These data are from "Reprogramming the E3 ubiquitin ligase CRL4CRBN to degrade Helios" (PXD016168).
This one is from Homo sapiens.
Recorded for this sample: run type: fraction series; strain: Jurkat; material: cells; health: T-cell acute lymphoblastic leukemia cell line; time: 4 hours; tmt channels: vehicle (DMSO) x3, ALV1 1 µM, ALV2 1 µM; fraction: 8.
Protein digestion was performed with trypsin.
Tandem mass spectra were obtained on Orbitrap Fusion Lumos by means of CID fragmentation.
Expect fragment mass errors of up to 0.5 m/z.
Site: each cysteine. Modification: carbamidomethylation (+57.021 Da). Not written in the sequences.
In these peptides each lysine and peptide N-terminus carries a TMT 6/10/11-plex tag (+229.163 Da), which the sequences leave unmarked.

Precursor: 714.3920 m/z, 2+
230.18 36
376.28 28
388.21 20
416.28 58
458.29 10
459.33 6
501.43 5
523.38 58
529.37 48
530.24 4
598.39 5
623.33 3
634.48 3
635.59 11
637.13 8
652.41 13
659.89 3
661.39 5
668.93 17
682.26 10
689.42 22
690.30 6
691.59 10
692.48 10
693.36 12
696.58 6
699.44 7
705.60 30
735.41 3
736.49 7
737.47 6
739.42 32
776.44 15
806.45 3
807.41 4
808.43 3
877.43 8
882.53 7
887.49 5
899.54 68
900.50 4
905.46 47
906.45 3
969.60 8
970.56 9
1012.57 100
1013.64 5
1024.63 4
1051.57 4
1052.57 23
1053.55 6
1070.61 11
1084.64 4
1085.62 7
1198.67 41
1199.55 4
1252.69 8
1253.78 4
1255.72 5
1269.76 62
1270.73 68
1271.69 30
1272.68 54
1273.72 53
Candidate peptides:
1) WLCSEFK, very strong
Modified residues: only the fixed ones | Theoretical neutral mass: 1426.7685 Da | Intensity explained: 52% | Bond coverage: 6 of 6 | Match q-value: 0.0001 | Protein's organism: Homo sapiens | Neutral mass: 1426.769 Da | Residues the ladder does not order: none
Ion assignments:
230.18 36 none
376.28 28 y1
388.21 20 a1
416.28 58 b1
458.29 10 none
459.33 6 none
501.43 5 a2
523.38 58 y2
529.37 48 b2
530.24 4 b2 M+1
598.39 5 none
623.33 3 none
634.48 3 y3-H2O
635.59 11 none
637.13 8 none
652.41 13 y3
659.89 3 none
661.39 5 a3
668.93 17 none
682.26 10 none
689.42 22 b3
690.30 6 b3 M+1
691.59 10 none
692.48 10 none
693.36 12 none
696.58 6 none
699.44 7 none
705.60 30 precursor-H2O++
735.41 3 none
736.49 7 none
737.47 6 none
739.42 32 y4
776.44 15 b4
806.45 3 none
807.41 4 none
808.43 3 none
877.43 8 none
882.53 7 y5-NH3
887.49 5 b5-H2O
899.54 68 y5
900.50 4 y5 M+1
905.46 47 b5
906.45 3 b5 M+1
969.60 8 none
970.56 9 none
1012.57 100 y6
1013.64 5 y6 M+1
1024.63 4 a6
1051.57 4 none
1052.57 23 b6
1053.55 6 b6 M+1
1070.61 11 none
1084.64 4 none
1085.62 7 none
1198.67 41 none
1199.55 4 none
1252.69 8 none
1253.78 4 none
1255.72 5 none
1269.76 62 none
1270.73 68 none
1271.69 30 none
1272.68 54 none
1273.72 53 none